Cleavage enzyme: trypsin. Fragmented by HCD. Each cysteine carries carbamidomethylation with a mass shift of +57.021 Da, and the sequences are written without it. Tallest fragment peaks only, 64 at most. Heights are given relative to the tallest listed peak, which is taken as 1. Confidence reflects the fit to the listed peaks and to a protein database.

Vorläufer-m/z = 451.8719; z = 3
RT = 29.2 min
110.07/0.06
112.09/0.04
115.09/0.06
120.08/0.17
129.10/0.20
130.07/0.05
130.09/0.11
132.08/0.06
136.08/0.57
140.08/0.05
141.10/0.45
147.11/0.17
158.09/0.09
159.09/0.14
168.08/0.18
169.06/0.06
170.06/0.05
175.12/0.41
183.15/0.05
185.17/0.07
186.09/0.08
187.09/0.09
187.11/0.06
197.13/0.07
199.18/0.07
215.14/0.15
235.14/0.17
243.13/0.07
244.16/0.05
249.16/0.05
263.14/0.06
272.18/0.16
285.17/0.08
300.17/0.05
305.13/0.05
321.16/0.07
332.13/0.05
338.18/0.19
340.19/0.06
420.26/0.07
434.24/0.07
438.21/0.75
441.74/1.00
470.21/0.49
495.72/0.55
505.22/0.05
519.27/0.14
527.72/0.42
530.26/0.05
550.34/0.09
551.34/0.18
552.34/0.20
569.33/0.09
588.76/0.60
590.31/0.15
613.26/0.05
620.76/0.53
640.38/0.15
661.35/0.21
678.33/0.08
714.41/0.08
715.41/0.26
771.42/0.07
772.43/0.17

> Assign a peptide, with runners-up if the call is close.
LWDVRDSM[Oxidation]CR
Estimated confidence: near certain

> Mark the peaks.
175.12 y1; 168.08 y2++; 470.21 y7++; 527.72 y8++; 620.76 y9++; 300.17 b2; 158.09 y1-NH3; 505.22 y4-CH4SO; 438.21 y7-CH4SO++; 495.72 y8-CH4SO++; 588.76 y9-CH4SO++; 272.18 a2; 112.09 immonium R-NH3; 159.09 immonium W